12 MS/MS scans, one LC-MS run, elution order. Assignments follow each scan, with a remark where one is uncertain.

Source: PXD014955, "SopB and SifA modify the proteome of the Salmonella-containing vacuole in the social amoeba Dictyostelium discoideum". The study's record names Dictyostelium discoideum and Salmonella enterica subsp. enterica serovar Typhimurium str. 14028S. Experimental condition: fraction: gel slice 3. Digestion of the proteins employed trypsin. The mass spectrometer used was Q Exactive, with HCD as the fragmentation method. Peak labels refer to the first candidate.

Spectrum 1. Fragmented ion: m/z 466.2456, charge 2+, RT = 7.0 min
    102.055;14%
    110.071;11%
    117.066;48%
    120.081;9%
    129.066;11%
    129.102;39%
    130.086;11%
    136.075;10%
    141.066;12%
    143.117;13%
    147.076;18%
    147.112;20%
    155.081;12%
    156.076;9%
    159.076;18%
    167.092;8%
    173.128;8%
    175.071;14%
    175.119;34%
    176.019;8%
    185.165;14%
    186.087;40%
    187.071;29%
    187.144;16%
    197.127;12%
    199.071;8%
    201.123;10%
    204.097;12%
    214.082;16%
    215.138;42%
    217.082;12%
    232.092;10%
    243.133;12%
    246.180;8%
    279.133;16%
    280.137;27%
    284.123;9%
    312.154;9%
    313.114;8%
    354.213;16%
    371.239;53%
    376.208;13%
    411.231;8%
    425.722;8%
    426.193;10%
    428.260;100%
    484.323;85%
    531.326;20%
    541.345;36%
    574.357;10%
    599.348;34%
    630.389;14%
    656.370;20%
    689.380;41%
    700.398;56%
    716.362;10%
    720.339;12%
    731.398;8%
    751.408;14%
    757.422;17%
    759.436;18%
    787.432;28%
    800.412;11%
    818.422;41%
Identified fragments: y1 (175.12) | y3 (371.24) | y4 (484.32) | y5 (599.35) | y6 (700.40) | y7 (787.43) | b2 (232.09) | y3-NH3 (354.21) | b2-H2O (214.08) | a1 (117.07) | a2 (204.10)
Match: [Carbamidomethyl]-SSTDLPVR
Probability correct: 0.75
Measured neutral mass: 930.477 Da

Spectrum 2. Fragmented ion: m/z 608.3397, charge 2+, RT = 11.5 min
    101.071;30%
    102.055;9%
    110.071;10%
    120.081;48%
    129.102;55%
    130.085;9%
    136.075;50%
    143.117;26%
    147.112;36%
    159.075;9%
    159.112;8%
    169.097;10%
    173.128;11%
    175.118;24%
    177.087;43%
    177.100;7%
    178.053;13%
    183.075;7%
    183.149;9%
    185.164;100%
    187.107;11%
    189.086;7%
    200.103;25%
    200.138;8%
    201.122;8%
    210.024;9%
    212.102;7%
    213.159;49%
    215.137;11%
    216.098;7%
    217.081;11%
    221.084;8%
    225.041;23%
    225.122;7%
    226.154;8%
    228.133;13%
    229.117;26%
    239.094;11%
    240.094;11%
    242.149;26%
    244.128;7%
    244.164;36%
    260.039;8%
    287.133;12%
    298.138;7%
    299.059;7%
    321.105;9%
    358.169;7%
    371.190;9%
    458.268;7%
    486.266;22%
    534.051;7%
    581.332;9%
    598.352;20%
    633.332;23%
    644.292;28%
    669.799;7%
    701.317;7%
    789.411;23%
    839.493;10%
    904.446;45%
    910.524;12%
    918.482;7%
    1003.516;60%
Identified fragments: y1 (147.11) | y2 (244.16) | y4 (486.27) | y5 (633.33) | y7 (904.45) | y8 (1003.52) | b2 (213.16) | y1-H2O (129.10) | y1-NH3 (130.09) | y2-H2O (226.15) | a2 (185.16) | int VDK[Formyl] (371.19) | imm Q (101.07) | imm F (120.08)
Match: LVVDK[Formyl]FNQPK
Probability correct: 0.90
Molecular formula: C56H90N14O16
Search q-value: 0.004
Measured neutral mass: 1214.665 Da

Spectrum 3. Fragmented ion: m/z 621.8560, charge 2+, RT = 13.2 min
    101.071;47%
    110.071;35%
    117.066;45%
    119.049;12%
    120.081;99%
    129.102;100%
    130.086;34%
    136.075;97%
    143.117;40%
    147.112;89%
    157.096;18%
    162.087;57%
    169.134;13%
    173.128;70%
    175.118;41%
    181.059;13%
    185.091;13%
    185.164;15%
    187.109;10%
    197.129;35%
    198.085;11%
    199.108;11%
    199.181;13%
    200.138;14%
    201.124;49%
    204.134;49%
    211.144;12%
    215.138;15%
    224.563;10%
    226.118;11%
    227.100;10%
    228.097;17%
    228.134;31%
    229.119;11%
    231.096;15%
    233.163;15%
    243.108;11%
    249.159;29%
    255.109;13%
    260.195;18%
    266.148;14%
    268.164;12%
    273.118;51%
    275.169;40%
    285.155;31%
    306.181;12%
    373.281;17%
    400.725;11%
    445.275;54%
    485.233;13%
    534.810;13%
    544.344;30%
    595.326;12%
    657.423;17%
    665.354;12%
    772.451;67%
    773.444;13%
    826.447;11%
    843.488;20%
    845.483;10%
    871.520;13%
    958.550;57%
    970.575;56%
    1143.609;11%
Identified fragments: y1 (147.11) | y2 (204.13) | y3 (275.17) | y5 (445.28) | y6 (544.34) | y7 (657.42) | y8 (772.45) | y9 (871.52) | y10 (958.55) | b2 (157.10) | b3 (285.16) | y1-NH3 (130.09) | y2-NH3 (187.11) | y11-H2O^2 (534.81) | a2 (129.10) | int GQS-H2O (255.11) | int GQS (273.12) | imm Q (101.07)
Match: VGQSVDIVGLAGK
Probability correct: 0.99
Molecular formula: C54H95N15O18
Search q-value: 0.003
Measured neutral mass: 1241.697 Da

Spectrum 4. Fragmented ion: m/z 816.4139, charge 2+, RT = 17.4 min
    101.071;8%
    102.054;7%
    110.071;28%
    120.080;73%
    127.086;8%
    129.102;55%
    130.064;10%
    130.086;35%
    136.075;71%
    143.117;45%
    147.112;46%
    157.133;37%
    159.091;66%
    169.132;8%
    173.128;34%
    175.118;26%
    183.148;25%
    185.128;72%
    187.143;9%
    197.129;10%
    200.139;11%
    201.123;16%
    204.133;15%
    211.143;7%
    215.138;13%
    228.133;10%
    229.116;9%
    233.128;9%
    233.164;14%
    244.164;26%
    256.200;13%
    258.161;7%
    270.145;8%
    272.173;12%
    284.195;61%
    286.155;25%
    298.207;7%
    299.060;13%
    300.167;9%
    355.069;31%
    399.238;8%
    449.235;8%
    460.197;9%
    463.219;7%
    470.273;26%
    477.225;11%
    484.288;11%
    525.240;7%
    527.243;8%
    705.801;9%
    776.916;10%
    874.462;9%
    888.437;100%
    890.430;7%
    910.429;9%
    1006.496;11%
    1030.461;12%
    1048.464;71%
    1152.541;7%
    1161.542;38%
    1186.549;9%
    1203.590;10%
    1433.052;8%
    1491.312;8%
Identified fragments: y1 (147.11) | y4 (477.23) | y8 (888.44) | y9 (1048.46) | y10 (1161.54) | b2 (185.13) | b3 (284.20) | b4 (470.27) | y1-H2O (129.10) | y1-NH3 (130.09) | y4-NH3 (460.20) | y9-H2O (1030.46) | a2 (157.13) | a3 (256.20) | int NL-CO (200.14) | int LD-CO (201.12) | int NL (228.13) | int LD (229.12) | int WL-CO (272.17) | int VW (286.16) | int WL (300.17) | int LVW (399.24) | int PSNLD (527.24) | imm Q (101.07) | imm W (159.09)
Match: ALVWLC[Carbamidomethyl]PSNLDQSK with an M+1 precursor
Probability correct: 0.99
Molecular formula: C72H115N19O22S
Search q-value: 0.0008
Measured neutral mass: 1630.813 Da (M+1 peak)

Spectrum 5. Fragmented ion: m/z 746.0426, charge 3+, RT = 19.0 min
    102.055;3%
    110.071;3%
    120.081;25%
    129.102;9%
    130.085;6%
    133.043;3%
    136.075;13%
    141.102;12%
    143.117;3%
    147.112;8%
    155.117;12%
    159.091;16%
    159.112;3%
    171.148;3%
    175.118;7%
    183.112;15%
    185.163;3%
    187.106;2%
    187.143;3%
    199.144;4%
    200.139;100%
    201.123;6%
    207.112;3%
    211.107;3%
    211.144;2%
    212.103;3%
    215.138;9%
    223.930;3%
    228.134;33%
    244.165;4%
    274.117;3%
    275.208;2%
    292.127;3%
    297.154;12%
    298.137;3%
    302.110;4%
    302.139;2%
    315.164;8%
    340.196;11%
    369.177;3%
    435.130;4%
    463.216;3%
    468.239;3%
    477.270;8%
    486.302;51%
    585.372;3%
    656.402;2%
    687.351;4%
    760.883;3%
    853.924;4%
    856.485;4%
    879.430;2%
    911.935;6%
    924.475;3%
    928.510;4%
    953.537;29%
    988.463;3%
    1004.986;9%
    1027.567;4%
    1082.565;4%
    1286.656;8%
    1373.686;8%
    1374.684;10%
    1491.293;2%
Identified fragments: y1 (147.11) | y2 (275.21) | y4 (486.30) | y5 (585.37) | y6 (656.40) | y8 (856.49) | y9 (953.54) | y9^2 (477.27) | y10 (1082.57) | y12 (1286.66) | y13 (1373.69) | y13^2 (687.35) | y14^2 (760.88) | y15^2 (853.92) | b2 (228.13) | b3 (315.16) | y1-H2O (129.10) | y1-NH3 (130.09) | b2-NH3 (211.11) | b3-H2O (297.15) | b3-NH3 (298.14) | b9-H2O (988.46) | a2 (200.14) | int SV-CO (159.11) | int IS-H2O (183.11) | int SV (187.11) | int IS (201.12) | int PN (212.10) | int DW-CO (274.12) | int FSG (292.13) | int DW (302.11) | int PNK (340.20) | int PAEA (369.18) | int PAEAV (468.24) | imm E (102.06) | imm F (120.08) | imm W (159.09) | y13 isotope (1374.68)
Match: NISVDWFSGFEPAEAVPNKK with an M+1 precursor
Probability correct: 0.99
Molecular formula: C103H151N25O31
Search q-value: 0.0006
Measured neutral mass: 2235.106 Da (M+1 peak)

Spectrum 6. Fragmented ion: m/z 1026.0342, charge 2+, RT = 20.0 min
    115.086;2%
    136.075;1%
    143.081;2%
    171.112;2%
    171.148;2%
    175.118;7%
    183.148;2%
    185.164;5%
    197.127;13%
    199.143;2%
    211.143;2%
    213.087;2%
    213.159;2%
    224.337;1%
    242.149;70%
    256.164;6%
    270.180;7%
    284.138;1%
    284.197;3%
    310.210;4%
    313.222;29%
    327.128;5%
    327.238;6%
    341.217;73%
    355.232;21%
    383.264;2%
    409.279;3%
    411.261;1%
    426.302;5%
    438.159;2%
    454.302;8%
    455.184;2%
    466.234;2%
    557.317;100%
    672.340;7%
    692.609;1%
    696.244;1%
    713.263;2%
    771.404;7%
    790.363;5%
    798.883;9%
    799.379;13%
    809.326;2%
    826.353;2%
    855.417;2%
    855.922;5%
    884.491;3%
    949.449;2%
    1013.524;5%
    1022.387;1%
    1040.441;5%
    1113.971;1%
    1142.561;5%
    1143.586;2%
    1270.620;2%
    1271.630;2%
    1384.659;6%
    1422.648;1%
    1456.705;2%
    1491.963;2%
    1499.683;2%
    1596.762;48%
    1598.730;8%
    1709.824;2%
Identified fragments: y1 (175.12) | y4 (557.32) | y5 (672.34) | y6 (771.40) | y7 (884.49) | y8 (1013.52) | y9 (1142.56) | y11 (1270.62) | y12 (1384.66) | y13 (1499.68) | y14 (1596.76) | y14^2 (798.88) | y15 (1709.82) | y15^2 (855.42) | b2 (143.08) | b3 (242.15) | b4 (341.22) | b5 (454.30) | y14-NH3^2 (790.36) | a2 (115.09) | a4 (313.22) | a5 (426.30) | int AV (171.11) | int VV-CO (171.15) | int IP-CO (183.15) | int VI-CO (185.16) | int VV (199.14) | int IP (211.14) | int PD (213.09) | int VI (213.16) | int AVV (270.18) | int PW (284.14) | int VIP (310.21) | int PDN (327.13) | int AVVI (383.26) | int VVIP (409.28) | int PDNGA (455.18) | y14^2 isotope (799.38) | y15^2 isotope (855.92) | y11 isotope (1271.63)
Match: AAVVIPDNGAEEIVDPWVR with an M+1 precursor
Probability correct: 0.99
Molecular formula: C92H144N24O29
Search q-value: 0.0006
Measured neutral mass: 2050.054 Da (M+1 peak)

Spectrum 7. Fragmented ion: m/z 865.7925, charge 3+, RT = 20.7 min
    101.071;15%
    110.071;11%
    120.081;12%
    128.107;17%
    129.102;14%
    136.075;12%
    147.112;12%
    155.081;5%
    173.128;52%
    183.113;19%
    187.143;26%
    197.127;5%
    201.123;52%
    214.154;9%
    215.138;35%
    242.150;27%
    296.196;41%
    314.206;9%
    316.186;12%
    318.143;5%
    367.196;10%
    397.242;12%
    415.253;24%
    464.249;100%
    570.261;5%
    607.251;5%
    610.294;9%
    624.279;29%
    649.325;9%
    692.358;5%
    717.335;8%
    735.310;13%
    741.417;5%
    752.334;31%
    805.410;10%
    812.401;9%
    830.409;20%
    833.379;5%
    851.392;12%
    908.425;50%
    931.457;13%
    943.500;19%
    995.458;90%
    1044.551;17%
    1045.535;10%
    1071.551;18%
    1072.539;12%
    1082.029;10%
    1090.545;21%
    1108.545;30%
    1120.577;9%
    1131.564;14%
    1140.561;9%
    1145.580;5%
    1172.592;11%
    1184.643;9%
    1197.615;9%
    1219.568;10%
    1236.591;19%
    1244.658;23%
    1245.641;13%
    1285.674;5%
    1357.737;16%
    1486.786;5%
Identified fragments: y1 (147.11) | y3 (367.20) | y4 (464.25) | y5 (624.28) | y6 (752.33) | y7 (851.39) | y8 (908.43) | y9 (995.46) | y10 (1108.55) | y11 (1236.59) | y14^2 (805.41) | y20^2 (1140.56) | b2 (201.12) | b3 (314.21) | b4 (415.25) | b10 (1131.56) | b11 (1244.66) | b12 (1357.74) | y1-H2O (129.10) | y5-NH3 (607.25) | y6-NH3 (735.31) | y11-NH3 (1219.57) | y11-NH3^2 (610.29) | b2-H2O (183.11) | b3-H2O (296.20) | b4-H2O (397.24) | a2 (173.13) | int PG (155.08) | int TI-CO (187.14) | int TI-H2O (197.13) | int IQ-CO (214.15) | int TI (215.14) | int IQ (242.15) | int TIT (316.19) | int PGY (318.14) | int PSFHT (570.26) | int PSFHTF (717.34) | imm Q (101.07) | imm H (110.07) | imm F (120.08) | imm Y (136.08)
Match: VTITPSFHTFLIQLSGVQC[Carbamidomethyl]PGYK with an M+2 precursor
Probability correct: 0.98
Molecular formula: C120H185N29O33S
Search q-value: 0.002
Measured neutral mass: 2594.356 Da (M+2 peak)

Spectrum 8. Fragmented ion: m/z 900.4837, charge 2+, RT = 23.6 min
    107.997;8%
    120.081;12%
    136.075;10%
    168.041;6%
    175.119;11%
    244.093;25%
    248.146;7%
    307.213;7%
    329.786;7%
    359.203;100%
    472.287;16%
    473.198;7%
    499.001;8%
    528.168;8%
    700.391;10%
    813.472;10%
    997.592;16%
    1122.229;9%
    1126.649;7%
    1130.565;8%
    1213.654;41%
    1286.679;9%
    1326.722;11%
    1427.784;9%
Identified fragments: y1 (175.12) | y3 (359.20) | y4 (472.29) | y6 (700.39) | y7 (813.47) | y9 (997.59) | y10 (1126.65) | y13 (1427.78) | b5 (473.20) | int NE (244.09)
Match: GANETLSEALLDLIPSR with an M+1 precursor
Probability correct: 0.99
Molecular formula: C77H131N21O28
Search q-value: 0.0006
Measured neutral mass: 1798.953 Da (M+1 peak)

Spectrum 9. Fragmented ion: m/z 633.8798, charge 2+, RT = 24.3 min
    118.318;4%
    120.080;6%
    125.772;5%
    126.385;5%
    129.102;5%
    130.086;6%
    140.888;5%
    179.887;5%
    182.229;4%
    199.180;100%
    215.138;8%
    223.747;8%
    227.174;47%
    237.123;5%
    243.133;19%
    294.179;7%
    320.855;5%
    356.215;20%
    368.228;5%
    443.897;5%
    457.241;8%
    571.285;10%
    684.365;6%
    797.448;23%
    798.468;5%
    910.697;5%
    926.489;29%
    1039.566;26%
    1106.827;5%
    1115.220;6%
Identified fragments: y2 (294.18) | y3 (457.24) | y4 (571.29) | y5 (684.37) | y6 (797.45) | y7 (926.49) | y8 (1039.57) | b2 (227.17) | y1-H2O (129.10) | y1-NH3 (130.09) | a2 (199.18) | int IE-CO (215.14) | int IE (243.13) | int LIE (356.22) | imm F (120.08)
Match: LLIELLNYFK with an M+1 precursor
Probability correct: 0.99
Molecular formula: C63H100N12O15
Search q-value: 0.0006
Measured neutral mass: 1265.745 Da (M+1 peak)

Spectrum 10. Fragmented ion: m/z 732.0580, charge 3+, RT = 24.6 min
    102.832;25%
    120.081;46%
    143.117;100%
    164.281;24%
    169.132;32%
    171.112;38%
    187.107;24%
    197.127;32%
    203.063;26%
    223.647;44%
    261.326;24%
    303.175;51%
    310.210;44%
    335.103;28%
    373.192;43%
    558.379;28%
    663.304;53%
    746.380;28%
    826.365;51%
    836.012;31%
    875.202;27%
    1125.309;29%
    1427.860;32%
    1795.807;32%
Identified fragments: y2 (303.18) | y6 (663.30) | y7 (826.37) | b2 (171.11) | a2 (143.12) | int VLP (310.21)
Match: GLASVLPVLISGLM[Oxidation]YGTSDQR with an M+1 precursor
Probability correct: 0.60
Measured neutral mass: 2193.152 Da (M+1 peak)

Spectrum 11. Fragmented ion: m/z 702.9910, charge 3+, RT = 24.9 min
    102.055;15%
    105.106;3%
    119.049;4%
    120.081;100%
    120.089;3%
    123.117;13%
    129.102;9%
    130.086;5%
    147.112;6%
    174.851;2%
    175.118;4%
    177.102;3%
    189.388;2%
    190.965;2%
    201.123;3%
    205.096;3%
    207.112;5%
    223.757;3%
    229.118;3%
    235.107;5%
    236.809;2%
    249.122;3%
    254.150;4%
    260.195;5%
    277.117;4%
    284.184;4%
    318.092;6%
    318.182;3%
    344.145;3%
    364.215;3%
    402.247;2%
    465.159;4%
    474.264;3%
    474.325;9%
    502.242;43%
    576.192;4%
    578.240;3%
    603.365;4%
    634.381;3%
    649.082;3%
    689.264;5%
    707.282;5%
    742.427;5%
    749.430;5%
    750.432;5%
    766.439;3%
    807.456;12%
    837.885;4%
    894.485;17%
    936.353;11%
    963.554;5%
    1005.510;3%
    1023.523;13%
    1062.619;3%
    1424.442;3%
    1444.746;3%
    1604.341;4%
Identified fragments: y1 (147.11) | y2 (260.20) | y4 (474.33) | y5 (603.37) | y6 (750.43) | y7 (807.46) | y8 (894.49) | y9 (1023.52) | b2 (235.11) | b4 (465.16) | b5 (578.24) | b6 (707.28) | b8 (936.35) | y1-H2O (129.10) | y1-NH3 (130.09) | y9-H2O (1005.51) | b6-H2O (689.26) | a2 (207.11) | int GF-CO (177.10) | int DL-CO (201.12) | int GF (205.10) | int DL (229.12) | int FE-CO (249.12) | int FE (277.12) | int SDD (318.09) | int DDL (344.15) | imm E (102.06) | imm F (120.08)
Match: FSDDLENDFESGFETLLK with an M+1 precursor
Probability correct: 0.99
Molecular formula: C94H136N20O35
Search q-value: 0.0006
Measured neutral mass: 2105.951 Da (M+1 peak)

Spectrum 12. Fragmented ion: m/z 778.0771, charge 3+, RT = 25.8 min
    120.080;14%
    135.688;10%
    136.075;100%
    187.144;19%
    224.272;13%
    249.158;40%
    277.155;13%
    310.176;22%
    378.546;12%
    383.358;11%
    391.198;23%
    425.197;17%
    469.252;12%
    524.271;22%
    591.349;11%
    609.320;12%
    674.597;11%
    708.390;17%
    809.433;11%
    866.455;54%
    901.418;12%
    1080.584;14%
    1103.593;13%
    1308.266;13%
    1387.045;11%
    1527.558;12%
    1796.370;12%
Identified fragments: y2 (310.18) | y3 (425.20) | y4 (524.27) | y6 (708.39) | y7 (809.43) | y8 (866.46) | y10 (1080.58) | b2 (277.16) | b3 (391.20) | b8-NH3 (901.42) | a2 (249.16) | imm Y (136.08)
Match: LYNLADIDGLYTLGTAIVDYK with an M+1 precursor
Probability correct: 0.90
Molecular formula: C108H167N23O34
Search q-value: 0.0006
Measured neutral mass: 2331.209 Da (M+1 peak)